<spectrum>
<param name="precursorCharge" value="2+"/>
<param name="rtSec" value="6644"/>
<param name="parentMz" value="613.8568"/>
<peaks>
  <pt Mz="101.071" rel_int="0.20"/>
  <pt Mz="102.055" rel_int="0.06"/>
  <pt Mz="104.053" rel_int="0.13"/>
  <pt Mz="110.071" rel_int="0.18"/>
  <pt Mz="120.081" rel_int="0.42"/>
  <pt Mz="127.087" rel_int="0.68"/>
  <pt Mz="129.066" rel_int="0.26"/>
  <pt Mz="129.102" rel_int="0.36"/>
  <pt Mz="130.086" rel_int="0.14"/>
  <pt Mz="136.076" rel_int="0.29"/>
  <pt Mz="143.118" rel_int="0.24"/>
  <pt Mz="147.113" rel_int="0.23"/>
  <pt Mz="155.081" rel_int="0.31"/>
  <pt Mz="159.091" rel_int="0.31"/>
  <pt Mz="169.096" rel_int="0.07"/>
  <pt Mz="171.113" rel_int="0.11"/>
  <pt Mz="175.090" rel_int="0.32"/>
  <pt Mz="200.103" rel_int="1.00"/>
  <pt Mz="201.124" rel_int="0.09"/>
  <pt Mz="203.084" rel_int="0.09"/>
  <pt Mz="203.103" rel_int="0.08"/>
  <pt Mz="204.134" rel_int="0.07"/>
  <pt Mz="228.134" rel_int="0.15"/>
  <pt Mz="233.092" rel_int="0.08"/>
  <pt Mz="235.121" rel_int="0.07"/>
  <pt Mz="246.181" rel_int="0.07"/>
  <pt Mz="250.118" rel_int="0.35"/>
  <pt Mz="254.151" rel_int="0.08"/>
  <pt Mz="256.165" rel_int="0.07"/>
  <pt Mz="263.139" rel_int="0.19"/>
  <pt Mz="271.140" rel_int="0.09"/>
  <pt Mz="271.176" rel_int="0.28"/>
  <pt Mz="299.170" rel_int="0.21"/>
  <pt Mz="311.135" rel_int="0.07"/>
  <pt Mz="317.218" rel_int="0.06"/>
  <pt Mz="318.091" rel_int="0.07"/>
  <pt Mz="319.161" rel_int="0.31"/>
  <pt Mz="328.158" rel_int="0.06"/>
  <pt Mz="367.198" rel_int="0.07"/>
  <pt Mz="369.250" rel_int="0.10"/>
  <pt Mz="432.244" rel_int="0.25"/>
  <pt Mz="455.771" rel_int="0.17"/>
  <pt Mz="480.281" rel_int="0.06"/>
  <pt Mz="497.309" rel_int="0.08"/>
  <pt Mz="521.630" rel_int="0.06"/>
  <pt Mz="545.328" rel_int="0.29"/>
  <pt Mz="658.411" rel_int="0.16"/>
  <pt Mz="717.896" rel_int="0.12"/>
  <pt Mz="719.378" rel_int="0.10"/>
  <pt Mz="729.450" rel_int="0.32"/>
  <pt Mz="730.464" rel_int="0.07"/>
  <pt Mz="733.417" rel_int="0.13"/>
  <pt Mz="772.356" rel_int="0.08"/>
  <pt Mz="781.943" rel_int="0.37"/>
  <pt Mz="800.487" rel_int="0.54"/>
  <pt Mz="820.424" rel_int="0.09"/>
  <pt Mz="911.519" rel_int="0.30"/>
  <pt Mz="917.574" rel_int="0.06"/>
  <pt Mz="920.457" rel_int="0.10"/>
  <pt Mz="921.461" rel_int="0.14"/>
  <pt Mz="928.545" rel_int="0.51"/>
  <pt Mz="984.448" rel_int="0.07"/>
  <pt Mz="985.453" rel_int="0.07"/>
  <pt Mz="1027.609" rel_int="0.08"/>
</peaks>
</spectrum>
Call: GAAVQAAILIGDK, secure, 99%
Modified residues: none
Mass error: -3.2 ppm
Matched intensity: 52%
Bonds covered: 10 of 12
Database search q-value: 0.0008
Organism: Homo sapiens
Stretches of unproven order: G1-A2, G11-D12
Peak labels: 101.071 [a2]; 129.066 [b2]; 129.102 [y1-H2O]; 130.086 [y1-NH3]; 143.118 [internal AV-CO]; 147.113 [y1]; 171.113 [internal AV]; 200.103 [b3]; 228.134 [internal VQ]; 256.165 [internal AAI]; 271.140 [internal QAA]; 271.176 [a4]; 299.170 [b4]; 319.161 [y3]; 369.250 [internal AAIL]; 432.244 [y4]; 455.771 [y9-H2O(2+)]; 545.328 [y5]; 658.411 [y6]; 729.450 [y7]; 800.487 [y8]; 911.519 [y9-NH3]; 928.545 [y9]; 1027.609 [y10]

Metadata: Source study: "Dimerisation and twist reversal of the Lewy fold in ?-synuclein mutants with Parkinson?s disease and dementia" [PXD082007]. Species of origin: Homo sapiens. Sample details: material: brain; extract: sarkosyl-insoluble fraction; method: label-free LC-MS/MS, Q Exactive Plus. Protein digestion was performed with trypsin. Fragmentation: HCD.